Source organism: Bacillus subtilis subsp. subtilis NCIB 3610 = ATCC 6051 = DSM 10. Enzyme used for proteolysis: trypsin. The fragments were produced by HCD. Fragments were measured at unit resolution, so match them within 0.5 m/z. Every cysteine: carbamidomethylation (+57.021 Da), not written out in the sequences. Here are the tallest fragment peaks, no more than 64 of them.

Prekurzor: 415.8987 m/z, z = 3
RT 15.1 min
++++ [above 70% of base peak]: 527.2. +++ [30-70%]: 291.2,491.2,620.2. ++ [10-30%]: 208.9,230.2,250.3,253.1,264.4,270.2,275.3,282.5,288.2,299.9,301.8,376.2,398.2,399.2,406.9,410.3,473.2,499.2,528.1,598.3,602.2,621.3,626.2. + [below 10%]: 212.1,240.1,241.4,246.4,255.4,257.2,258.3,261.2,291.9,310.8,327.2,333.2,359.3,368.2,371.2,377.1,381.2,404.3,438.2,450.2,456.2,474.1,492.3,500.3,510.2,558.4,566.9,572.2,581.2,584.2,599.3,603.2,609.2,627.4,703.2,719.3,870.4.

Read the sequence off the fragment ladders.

Taking the precursor at m/z 415.8987 with its charge of 3+, we get a neutral mass of 1244.674 Da.

y ions, from the C-terminus, starting at water plus a proton (19.018):
y2 275.3: +256.3 = possibly K/Q + K/Q
y3 376.2: +100.9 = T
y4 491.2: +115.0 = D
y5 620.2: +129.0 = E
y6 719.3: +99.1 = V
From the final y ion to the whole peptide (MH+): 526.4 = a gap (residues unknown)

Reading from the N-terminal end, the b series starts at a proton (1.007):
b2 270.2: +269.2 = a gap, perhaps L/I + R
b3 399.2: +129.0 = E
b4 527.2: +128.0 = K/Q
b5 626.2: +99.0 = V
b7 870.4: +244.2 = a gap, perhaps D + E, or F + P, or L/I + M, or M(+15.99) + P
What remains between the final b ion and the whole peptide (MH+, less water)? 357.3 = a gap (residues unknown)

Result: [269.2]E(K/Q)VEDT[256.3], incomplete where a mass is shown.

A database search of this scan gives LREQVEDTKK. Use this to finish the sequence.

LR weighs 269.185, for the gap of 269.2.
KK weighs 256.190, for the gap of 256.3.
The whole peptide comes to 1244.672 Da, against 1244.674 measured.

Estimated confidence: confident, 99%
Fragment matches:
- 253.1: b2-NH3
- 257.2: y2-H2O
- 264.4: b4 2+
- 270.2: b2
- 275.3: y2
- 310.8: y5 2+
- 371.2: a3
- 376.2: y3
- 377.1: y3 isotope
- 381.2: b3-H2O
- 399.2: b3
- 473.2: y4-H2O
- 474.1: y4-H2O isotope
- 491.2: y4
- 492.3: y4 isotope
- 499.2: a4
- 510.2: b4-NH3
- 527.2: b4
- 528.1: b4 isotope
- 566.9: y9 2+
- 620.2: y5
- 621.3: y5 isotope
- 626.2: b5
- 627.4: b5 isotope
- 719.3: y6
- 870.4: b7